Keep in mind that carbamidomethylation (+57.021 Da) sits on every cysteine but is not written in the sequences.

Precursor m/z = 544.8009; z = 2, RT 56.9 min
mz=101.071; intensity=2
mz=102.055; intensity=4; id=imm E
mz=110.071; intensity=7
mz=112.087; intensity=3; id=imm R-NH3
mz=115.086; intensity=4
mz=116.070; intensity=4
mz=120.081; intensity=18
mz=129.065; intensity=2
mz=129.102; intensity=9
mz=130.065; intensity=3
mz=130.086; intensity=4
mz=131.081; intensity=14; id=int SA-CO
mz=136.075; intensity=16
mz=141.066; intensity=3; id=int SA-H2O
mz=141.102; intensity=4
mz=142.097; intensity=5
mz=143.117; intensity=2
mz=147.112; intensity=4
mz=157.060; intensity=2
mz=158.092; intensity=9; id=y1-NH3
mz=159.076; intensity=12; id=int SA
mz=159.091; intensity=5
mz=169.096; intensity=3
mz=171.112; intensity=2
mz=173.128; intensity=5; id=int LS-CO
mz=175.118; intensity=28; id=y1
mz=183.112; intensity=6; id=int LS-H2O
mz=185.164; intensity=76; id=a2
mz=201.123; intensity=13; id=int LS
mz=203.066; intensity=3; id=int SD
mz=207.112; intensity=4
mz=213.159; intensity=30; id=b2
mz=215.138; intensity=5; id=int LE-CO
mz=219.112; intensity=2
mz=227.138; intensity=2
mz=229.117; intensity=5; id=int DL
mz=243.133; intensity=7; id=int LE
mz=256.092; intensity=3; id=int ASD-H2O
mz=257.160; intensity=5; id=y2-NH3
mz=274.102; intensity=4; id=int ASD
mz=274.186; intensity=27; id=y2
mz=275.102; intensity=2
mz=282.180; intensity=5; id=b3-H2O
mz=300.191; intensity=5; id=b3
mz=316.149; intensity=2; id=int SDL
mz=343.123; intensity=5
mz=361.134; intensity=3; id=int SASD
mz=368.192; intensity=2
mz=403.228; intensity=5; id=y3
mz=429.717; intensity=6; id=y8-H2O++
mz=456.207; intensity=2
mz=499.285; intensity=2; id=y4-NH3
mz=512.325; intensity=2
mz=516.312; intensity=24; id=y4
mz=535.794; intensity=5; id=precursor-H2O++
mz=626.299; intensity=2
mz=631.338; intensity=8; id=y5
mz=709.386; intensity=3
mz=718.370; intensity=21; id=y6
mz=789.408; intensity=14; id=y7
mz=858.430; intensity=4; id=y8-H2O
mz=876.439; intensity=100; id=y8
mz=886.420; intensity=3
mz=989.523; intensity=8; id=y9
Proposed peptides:
  VLSASDLEVR | 99%
Monoisotopic mass: 1087.5873 Da
Precursor error: -0.1 ppm
Matched intensity: 79%
Protein match: Coatomer subunit beta (Bma-copb-1, A0A1P6BLV5)

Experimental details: Material from Brugia malayi was analysed. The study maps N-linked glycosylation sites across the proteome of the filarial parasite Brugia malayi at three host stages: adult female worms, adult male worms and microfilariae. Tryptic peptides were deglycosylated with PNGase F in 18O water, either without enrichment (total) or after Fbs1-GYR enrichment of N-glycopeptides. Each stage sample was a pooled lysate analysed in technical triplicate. Experimental condition: material: microfilariae; time: microfilariae; treatment: PNGase F deglycosylation in 18O water; extract: total tryptic peptides (no enrichment). Protease: trypsin. Which instrument and fragmentation? Q Exactive and HCD.